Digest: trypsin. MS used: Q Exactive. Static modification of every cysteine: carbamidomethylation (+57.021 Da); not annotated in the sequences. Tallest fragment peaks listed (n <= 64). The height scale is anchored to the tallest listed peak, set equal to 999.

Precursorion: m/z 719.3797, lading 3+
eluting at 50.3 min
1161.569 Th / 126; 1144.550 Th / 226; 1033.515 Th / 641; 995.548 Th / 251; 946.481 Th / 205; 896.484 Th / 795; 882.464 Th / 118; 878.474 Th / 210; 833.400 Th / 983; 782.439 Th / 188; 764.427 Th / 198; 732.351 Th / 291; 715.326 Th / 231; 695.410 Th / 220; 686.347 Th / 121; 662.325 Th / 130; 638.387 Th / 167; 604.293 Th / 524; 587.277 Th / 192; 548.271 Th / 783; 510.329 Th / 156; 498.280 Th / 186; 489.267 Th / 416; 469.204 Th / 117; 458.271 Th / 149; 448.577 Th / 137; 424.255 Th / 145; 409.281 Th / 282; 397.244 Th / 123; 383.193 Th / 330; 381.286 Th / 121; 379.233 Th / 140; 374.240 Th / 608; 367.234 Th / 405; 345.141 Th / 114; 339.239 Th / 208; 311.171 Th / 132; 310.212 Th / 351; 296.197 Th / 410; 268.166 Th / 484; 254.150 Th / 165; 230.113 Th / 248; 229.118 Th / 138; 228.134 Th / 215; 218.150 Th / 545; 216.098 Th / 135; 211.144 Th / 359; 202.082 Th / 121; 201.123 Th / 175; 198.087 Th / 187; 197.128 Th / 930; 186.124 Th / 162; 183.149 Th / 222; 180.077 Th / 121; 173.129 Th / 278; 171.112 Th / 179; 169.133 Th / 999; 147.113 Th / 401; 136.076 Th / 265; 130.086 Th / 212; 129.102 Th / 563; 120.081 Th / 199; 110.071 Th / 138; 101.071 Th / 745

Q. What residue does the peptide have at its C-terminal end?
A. Residue: lysine (K).

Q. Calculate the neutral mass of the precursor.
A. Take the m/z, subtract 1.00728, multiply what remains by 3, and you get 2155.117 Da.

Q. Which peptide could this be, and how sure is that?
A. IPVVTQGSNVQSLTQDDGVAK (0.95)

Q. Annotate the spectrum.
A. 147.113 is y1, 218.150 is y2, 374.240 is y4, 489.267 is y5, 604.293 is y6, 732.351 is y7, 833.400 is y8, 946.481 is y9, 1033.515 is y10, 1161.569 is y11, 211.144 is b2, 310.212 is b3, 409.281 is b4, 510.329 is b5, 638.387 is b6, 695.410 is b7, 782.439 is b8, 896.484 is b9, 995.548 is b10, 129.102 is y1-H2O, 130.086 is y1-NH3, 201.123 is y2-NH3, 715.326 is y7-NH3, 1144.550 is y11-NH3, 764.427 is b8-H2O, 878.474 is b9-H2O, 183.149 is a2, 381.286 is a4, 169.133 is int. PV-CO, 171.112 is int. VA, 197.128 is int. PV, 198.087 is int. QS-H2O, 202.082 is int. SN, 216.098 is int. QS, 228.134 is int. VQ, 230.113 is int. TQ, 296.197 is int. PVV, 345.141 is int. TQD, 397.244 is int. PVVT, 101.071 is imm Q

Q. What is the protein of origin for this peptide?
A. Complement C3 (C3, Q2UVX4, Bos taurus), residues 386 to 406 (other genes whose proteins hold it: 1).

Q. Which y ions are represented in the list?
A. y1, y2, y4, y5, y6, y7, y8, y9, y10 and y11.

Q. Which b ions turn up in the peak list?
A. b2, b3, b4, b5, b6, b7, b8, b9 and b10.

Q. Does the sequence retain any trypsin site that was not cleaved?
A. None present.